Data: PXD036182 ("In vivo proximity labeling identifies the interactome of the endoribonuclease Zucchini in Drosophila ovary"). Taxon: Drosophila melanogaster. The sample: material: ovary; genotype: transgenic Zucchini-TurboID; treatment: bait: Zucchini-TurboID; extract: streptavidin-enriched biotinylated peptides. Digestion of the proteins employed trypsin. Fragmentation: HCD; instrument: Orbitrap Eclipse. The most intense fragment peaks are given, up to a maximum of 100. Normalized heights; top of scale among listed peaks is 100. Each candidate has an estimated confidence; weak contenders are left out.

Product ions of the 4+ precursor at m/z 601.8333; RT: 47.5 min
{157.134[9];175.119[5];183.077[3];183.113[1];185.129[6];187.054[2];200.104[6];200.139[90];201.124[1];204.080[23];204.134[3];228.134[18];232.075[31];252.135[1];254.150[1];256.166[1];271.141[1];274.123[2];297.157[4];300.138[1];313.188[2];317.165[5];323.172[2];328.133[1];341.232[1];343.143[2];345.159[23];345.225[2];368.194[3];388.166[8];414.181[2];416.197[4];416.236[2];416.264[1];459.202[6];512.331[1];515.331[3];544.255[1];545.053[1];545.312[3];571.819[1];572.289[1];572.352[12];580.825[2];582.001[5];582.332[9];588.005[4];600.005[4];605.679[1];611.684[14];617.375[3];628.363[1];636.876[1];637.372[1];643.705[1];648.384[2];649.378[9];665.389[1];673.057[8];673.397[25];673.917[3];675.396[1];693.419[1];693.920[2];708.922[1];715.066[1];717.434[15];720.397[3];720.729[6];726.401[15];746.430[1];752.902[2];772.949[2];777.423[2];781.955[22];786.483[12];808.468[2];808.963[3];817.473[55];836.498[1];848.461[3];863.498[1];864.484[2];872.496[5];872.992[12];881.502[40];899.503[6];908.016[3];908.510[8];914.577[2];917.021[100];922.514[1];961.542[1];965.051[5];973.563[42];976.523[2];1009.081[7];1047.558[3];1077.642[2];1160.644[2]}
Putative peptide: (cam)-GLC(cam)AIAQAESLRYKLTGGLAVR [more likely than not, 65%]; alternatively none of these [less likely, 35%]
Observed mass: 2403.304 Da
Labelled peaks:
175.12  y1 +R
345.23  y3 +AV
515.33  y5 +GL
572.35  y6 +G
673.40  y7 +T
786.48  y8 +L
914.58  y9 +K
1077.64  y10 +Y
617.38  y11++ +R
673.92  y12++ +L
717.43  y13++ +S
781.96  y14++ +E
817.47  y15++ +A
545.31  y15+++
881.50  y16++ +Q
588.01  y16+++
917.02  y17++ +A
611.68  y17+++
973.56  y18++ +I
649.38  y18+++
1009.08  y19++ +A
673.06  y19+++
726.40  y20+++ +C(cam)
545.05  y20++++
228.13  b2 +(cam)-GL
388.17  b3 +C(cam)
459.20  b4 +A
572.29  b5 +I
708.92  y13-NH3++
772.95  y14-H2O++
808.47  y15-H2O++
808.96  y15-NH3++
872.50  y16-H2O++
872.99  y16-NH3++
908.02  y17-H2O++
908.51  y17-NH3++
965.05  y18-NH3++
200.14  a2
157.13  internal AI-CO
183.11  internal SL-H2O
185.13  internal AI
200.10  internal AQ
201.12  internal SL
204.08  internal C(cam)A-CO
232.08  internal C(cam)A
256.17  internal AIA
271.14  internal AQA
274.12  internal LC(cam)
313.19  internal IAQ
345.16  internal LC(cam)A
416.20  internal C(cam)AIA